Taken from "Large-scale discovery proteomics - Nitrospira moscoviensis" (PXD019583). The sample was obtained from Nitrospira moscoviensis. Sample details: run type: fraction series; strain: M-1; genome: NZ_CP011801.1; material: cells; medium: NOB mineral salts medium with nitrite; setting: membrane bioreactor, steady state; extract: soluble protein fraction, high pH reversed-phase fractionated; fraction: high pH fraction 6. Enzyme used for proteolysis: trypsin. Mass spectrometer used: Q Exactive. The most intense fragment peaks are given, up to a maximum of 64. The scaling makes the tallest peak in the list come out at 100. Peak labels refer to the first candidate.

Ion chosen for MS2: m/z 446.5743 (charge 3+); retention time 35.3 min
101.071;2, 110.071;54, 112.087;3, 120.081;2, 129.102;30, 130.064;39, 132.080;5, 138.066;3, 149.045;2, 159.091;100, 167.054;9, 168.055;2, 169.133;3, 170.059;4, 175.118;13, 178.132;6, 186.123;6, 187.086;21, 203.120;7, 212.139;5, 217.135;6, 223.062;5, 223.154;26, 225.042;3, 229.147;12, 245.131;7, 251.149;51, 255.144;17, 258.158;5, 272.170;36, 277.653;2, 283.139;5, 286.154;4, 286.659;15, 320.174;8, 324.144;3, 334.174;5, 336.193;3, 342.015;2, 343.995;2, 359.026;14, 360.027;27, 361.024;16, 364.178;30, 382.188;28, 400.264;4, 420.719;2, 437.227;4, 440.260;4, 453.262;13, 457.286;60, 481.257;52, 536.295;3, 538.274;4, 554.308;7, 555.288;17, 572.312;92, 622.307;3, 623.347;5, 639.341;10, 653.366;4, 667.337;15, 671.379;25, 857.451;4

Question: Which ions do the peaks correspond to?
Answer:
* 175.12 = y1
* 272.17 = y2
* 400.26 = y3
* 457.29 = y4
* 229.15 = y4++
* 572.31 = y5
* 286.66 = y5++
* 671.38 = y6
* 336.19 = y6++
* 857.45 = y7
* 251.15 = b2
* 382.19 = b3
* 481.26 = b4
* 667.34 = b5
* 334.17 = b5++
* 255.14 = y2-NH3
* 440.26 = y4-NH3
* 555.29 = y5-NH3
* 420.72 = y7-NH3++
* 364.18 = b3-H2O
* 223.15 = a2
* 453.26 = a4
* 639.34 = a5
* 186.12 = int GK
* 217.14 = int LM-CO
* 245.13 = int LM
* 258.16 = int VW-CO
* 286.15 = int VW
* 110.07 = immonium H
* 112.09 = immonium R-NH3
* 159.09 = immonium W

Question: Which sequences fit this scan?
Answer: {"HLMVWVN[Deamidated]GKPR": "confident"}

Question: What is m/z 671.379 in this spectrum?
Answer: The ion y6 gives the peak at m/z 671.379; it corresponds to the last 6 residues (VNGKPR), charge 1+.

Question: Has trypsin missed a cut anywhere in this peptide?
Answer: None.

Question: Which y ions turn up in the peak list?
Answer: y1, y2, y3, y4, y5, y6 and y7.

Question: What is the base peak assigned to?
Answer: The identity of the m/z 159.091 peak is immonium W: the immonium ion of tryptophan.